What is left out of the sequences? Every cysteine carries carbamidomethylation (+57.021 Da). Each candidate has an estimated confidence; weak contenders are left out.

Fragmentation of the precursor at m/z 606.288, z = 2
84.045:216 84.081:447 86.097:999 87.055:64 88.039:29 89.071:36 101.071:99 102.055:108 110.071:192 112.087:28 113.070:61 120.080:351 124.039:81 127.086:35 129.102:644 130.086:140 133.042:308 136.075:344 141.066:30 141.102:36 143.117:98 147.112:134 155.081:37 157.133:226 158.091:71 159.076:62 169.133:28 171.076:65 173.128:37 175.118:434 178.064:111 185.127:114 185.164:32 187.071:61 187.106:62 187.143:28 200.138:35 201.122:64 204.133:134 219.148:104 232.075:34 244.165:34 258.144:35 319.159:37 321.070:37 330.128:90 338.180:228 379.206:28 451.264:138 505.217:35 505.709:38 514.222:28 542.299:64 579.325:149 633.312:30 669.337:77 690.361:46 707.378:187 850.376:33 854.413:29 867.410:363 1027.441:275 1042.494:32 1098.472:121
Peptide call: LACCQQIYR - almost certain, 99%
Modified residues: only the fixed ones
Elemental formula: C50H82N16O15S2
Monoisotopic mass: 1210.5587 Da
Backbone bonds with an ion: 8 of 8
Taxon: Phaeodactylum tricornutum
Order taken from the database: none
Ion assignments:
84.045 216 Imm-Q-NH3
84.081 447 ?
86.097 999 Imm-L/I
87.055 64 ?
88.039 29 ?
89.071 36 ?
101.071 99 Imm-Q
102.055 108 ?
110.071 192 ?
112.087 28 Imm-R-NH3
113.070 61 ?
120.080 351 ?
124.039 81 ?
127.086 35 ?
129.102 644 ?
130.086 140 ?
133.042 308 Imm-C(cam)
136.075 344 Imm-Y
141.066 30 ?
141.102 36 ?
143.117 98 ?
147.112 134 ?
155.081 37 ?
157.133 226 a2+
158.091 71 y1-NH3+
159.076 62 ?
169.133 28 ?
171.076 65 ?
173.128 37 ?
175.118 434 y1+
178.064 111 ?
185.127 114 b2+
185.164 32 ?
187.071 61 ?
187.106 62 ?
187.143 28 ?
200.138 35 ?
201.122 64 ?
204.133 134 ?
219.148 104 ?
232.075 34 int AC
244.165 34 ?
258.144 35 ?
319.159 37 ?
321.070 37 int CC
330.128 90 ?
338.180 228 y2+
379.206 28 ?
451.264 138 y3+
505.217 35 ?
505.709 38 y7-NH3++
514.222 28 y7++
542.299 64 ?
579.325 149 y4+
633.312 30 ?
669.337 77 ?
690.361 46 ?
707.378 187 y5+
850.376 33 y6-NH3+
854.413 29 ?
867.410 363 y6+
1027.441 275 y7+
1042.494 32 ?
1098.472 121 y8+

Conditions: The sample was obtained from Phaeodactylum tricornutum. The sample: material: cells. Proteolytic enzyme: trypsin. Measured on Q Exactive Plus.